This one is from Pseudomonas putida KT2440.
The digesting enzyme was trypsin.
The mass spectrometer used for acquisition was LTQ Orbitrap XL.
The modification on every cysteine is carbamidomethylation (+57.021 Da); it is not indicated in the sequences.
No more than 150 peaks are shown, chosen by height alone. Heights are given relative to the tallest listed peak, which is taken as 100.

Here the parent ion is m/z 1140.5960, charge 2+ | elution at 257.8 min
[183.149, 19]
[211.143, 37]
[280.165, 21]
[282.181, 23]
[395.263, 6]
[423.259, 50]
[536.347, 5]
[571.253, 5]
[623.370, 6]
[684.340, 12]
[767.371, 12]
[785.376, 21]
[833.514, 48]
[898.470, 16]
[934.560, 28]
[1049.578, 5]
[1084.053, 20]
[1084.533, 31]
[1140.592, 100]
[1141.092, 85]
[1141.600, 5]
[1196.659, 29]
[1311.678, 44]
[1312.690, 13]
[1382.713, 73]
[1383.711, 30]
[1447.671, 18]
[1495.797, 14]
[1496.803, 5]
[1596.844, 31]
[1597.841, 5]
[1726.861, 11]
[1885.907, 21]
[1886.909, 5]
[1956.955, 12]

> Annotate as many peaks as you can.
y3 +YLK 423.259 | y4 +I 536.347 | y5 +S 623.370 | y7 +PL 833.514 | y8 +T 934.560 | y9 +D 1049.578 | y10 +F 1196.659 | y11 +D 1311.678 | y12 +A 1382.713 | y13 +L 1495.797 | y14 +T 1596.844 | y16 +CE 1885.907 | y17 +A 1956.955 | y19^2 +PL 1084.053 | b2 +IP 211.143 | b4 +LA 395.263 | b6 +CE 684.340 | b7 +T 785.376 | b8 +L 898.470 | b10 +AD 1084.533 | b13 +FDT 1447.671 | b7-H2O 767.371 | a2 183.149 | parent^2 1140.592 | int PLA 282.181 | int PLACE 571.253 | parent^2+i 1141.092 | parent^2+2i 1141.600 | y11+i 1312.690 | y12+i 1383.711 | y13+i 1496.803 | y14+i 1597.841 | y16+i 1886.909

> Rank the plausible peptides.
  IPLACETLADFDTPLSIYLK - 99%

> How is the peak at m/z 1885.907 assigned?
The annotation at m/z 1885.907 is y16, which stands for the last 16 residues (CETLADFDTPLSIYLK), charge 1+.

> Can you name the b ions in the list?
b2, b4, b6, b7, b8, b10 and b13.

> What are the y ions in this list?
y3, y4, y5, y7, y8, y9, y10, y11, y12, y13, y14, y16, y17 and y19.